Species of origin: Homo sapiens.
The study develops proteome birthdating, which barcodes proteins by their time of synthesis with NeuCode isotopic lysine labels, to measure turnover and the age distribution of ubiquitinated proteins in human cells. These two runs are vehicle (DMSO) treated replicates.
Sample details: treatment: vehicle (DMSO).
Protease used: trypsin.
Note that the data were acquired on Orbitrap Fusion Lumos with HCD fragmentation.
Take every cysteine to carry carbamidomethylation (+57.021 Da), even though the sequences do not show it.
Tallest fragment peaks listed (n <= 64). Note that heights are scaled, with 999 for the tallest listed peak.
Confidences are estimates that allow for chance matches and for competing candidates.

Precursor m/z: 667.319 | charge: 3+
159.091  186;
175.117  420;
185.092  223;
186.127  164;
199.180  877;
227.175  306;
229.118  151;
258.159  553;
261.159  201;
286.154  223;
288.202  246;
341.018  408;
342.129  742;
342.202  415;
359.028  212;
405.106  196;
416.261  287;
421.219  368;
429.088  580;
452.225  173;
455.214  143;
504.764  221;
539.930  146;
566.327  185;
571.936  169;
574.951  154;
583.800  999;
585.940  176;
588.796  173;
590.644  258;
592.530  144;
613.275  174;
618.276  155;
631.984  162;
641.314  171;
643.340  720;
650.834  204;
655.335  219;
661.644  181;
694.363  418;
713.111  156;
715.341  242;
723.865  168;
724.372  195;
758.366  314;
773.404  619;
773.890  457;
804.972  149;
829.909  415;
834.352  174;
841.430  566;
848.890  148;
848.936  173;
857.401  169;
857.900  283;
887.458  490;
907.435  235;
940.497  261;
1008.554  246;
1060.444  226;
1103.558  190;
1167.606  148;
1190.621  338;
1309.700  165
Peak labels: y1 +R at 175.117, y3 +YN at 452.225, y4 +K[GG] at 694.363, y5 +F at 841.430, y5(2+) at 421.219, y6 +V at 940.497, y8(2+) +PE at 583.800, y9(2+) +D at 641.314, y12(2+) +IYT at 829.909, b3 +DPE at 342.129, b4 +I at 455.214, b5 +Y at 618.276, b7 +TD at 834.352, b9 +PE at 1060.444, a2 at 185.092, prec-17(3+) at 661.644
First choice: DPEIYTDPEVFK[GG]YNR [0.99]
Mods: a diglycine remnant of ubiquitin on K12; Elemental formula: C90H130N22O30; Intensity explained: 30%; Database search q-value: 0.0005; From protein: Prostacyclin synthase (PTGIS, Q16647); Location: 394-408; Precursor neutral mass: 1998.935 Da; Order not shown by the fragments: D1-E3, P8-E9, Y13-N14